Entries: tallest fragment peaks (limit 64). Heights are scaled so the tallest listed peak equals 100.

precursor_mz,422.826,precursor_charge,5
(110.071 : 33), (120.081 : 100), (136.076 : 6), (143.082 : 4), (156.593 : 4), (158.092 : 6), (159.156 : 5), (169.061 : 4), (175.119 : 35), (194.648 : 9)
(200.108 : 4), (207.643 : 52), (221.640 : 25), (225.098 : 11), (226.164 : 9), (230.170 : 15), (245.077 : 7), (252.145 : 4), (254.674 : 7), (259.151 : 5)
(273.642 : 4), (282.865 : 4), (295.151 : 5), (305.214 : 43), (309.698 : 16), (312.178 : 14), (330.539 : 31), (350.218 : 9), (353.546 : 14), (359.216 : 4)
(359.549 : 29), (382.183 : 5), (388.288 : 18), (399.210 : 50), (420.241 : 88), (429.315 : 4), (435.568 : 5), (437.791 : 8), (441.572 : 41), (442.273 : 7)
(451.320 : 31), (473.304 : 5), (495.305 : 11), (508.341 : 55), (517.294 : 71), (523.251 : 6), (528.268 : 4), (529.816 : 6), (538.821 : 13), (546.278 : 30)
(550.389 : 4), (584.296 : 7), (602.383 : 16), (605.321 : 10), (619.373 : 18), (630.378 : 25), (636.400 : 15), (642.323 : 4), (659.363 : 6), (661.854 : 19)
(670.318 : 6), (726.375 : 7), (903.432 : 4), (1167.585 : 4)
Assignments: 110.071 (imm H); 120.081 (imm F); 156.593 (y2^2); 158.092 (y1-17); 175.119 (y1); 200.108 (y3^2); 221.640 (b1^2); 225.098 (int SH); 245.077 (int DE); 273.642 (y4^2); 295.151 (y2-17); 305.214 (intact tag); 312.178 (y2); 330.539 (b3^3); 359.549 (b4^3); 382.183 (y3-17); 399.210 (y3); 437.791 (b2^2); 441.572 (b6^3); 442.273 (b1); 495.305 (b3^2); 528.268 (y4-18); 529.816 (b4-18^2); 538.821 (b4^2); 546.278 (y4); 659.363 (y5); 661.854 (b6^2); 726.375 (b7^2); 903.432 (y7)
Assignment: (tmtpro)-HK(tmtpro)DSMDELFSHR
Chance of being right: 99%
Competing matches: -
Modified residues: a TMTpro tag on the N-terminus and a TMTpro tag on K2; Bonds covered: 11 of 11; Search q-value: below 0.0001; Organism: Homo sapiens; Neutral mass: 2109.094 Da

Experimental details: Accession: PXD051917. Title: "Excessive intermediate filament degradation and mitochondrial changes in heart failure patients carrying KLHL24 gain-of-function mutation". Species: Homo sapiens. The peptides come from proteins digested with trypsin. Instrument used: Orbitrap Exploris 480. Fragmentation used: HCD.